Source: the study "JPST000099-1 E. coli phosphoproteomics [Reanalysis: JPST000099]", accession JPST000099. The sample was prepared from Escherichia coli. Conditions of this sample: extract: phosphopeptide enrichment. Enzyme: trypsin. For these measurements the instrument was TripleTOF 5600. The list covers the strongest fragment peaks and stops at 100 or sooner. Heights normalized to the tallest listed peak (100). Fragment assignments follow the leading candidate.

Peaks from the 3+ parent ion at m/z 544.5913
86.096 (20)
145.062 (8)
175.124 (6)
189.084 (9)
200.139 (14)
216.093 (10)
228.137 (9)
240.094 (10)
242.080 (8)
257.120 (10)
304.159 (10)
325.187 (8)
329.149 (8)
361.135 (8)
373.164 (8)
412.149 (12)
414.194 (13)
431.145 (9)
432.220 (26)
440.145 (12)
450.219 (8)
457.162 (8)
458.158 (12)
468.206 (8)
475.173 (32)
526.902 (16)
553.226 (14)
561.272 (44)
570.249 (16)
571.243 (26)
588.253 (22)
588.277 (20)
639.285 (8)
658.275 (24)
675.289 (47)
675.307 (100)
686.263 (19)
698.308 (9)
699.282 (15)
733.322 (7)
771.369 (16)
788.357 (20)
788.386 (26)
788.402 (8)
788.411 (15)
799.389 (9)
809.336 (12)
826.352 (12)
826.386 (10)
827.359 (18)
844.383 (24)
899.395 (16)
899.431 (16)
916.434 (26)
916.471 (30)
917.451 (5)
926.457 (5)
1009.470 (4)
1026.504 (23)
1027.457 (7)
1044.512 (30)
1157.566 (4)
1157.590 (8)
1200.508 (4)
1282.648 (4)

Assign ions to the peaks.
675.307 → y5
561.272 → y4
475.173 → b5
1044.512 → y8
432.220 → y3
571.243 → b6-NH3
788.386 → y6
916.434 → y7
844.383 → b8
658.275 → y5-NH3
1026.504 → y8-H2O
588.253 → b6
86.096 → immonium L/I
827.359 → b8-NH3
771.369 → y6-NH3
899.431 → y7-NH3
570.249 → b6-H2O
699.282 → b7-NH3
458.158 → b5-NH3
304.159 → y2
698.308 → b7-H2O
329.149 → y5-H2O^2+
450.219 → y7-NH3^2+
457.162 → b5-H2O
145.062 → b2
242.080 → b3-H2O
361.135 → b4
1157.590 → y9

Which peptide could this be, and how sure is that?
GSDTNIQQLNEQER (confidence 0.99)

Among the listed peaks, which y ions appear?
y2, y3, y4, y5, y6, y7, y8 and y9.

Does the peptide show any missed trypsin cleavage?
It has none.

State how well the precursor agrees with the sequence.
m/z (calc) = 544.5922; error = -1.6 ppm.